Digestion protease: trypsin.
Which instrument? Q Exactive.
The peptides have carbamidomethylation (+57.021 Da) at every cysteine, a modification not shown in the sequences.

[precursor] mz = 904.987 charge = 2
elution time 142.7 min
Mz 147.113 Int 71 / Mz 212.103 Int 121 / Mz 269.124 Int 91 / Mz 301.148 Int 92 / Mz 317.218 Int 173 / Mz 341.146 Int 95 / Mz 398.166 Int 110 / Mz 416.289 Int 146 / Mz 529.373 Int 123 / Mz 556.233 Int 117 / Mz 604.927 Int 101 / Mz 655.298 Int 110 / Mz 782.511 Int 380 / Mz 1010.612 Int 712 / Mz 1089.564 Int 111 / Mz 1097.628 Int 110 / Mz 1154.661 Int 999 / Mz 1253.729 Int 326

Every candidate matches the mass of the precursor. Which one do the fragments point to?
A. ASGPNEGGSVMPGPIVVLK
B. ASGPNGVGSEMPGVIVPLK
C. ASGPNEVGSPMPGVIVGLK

C; ASGPNEVGSPMPGVIVGLK. Matched fragment ions of the b and y series: 3 for A, 1 for B and 11 for C.

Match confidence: 0.99
Annotated peaks: 147.113: y1; 212.103: PN internal; 269.124: GPN internal; 317.218: y3; 341.146: PNE internal; 398.166: GPNE internal; 416.289: y4; 529.373: y5; 556.233: b6; 655.298: b7; 782.511: y8; 1010.612: y10; 1097.628: y11; 1154.661: y12; 1253.729: y13